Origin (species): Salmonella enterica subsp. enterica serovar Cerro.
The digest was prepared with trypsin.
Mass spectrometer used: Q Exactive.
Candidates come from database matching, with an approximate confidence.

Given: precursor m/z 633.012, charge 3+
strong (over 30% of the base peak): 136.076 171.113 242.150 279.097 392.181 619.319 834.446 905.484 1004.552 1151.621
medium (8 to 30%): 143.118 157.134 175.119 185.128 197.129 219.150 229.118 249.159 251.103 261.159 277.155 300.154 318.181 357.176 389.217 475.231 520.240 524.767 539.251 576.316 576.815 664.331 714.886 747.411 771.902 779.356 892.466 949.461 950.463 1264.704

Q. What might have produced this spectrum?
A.
1. LGALDYLFVASKPFAER: firm

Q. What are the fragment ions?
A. {"y(1)": 175.12, "y(5)": 619.32, "y(6)": 747.41, "y(7)": 834.45, "y(8)": 905.48, "y(9)": 1004.55, "y(10)": 1151.62, "y(10)++": 576.32, "y(11)": 1264.70, "y(13)++": 771.90, "y(16)++": 892.47, "b(2)": 171.11, "b(3)": 242.15, "a(2)": 143.12, "int(AL-CO)": 157.13, "int(AL)": 185.13, "int(LD)": 229.12, "int(YL-CO)": 249.16, "int(DY-CO)": 251.10, "int(LF)": 261.16, "int(YL)": 277.16, "int(DY)": 279.10, "int(ALD)": 300.15, "int(FVA)": 318.18, "int(GALD)": 357.18, "int(LDY)": 392.18, "int(DYLF)": 539.25, "imm. Y": 136.08, "y(10)++ isotope": 576.82}

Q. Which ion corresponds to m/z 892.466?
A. For m/z 892.466, the assignment is y(16)++: the last 16 residues (GALDYLFVASKPFAER), charge 2+.

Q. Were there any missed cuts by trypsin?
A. It has none.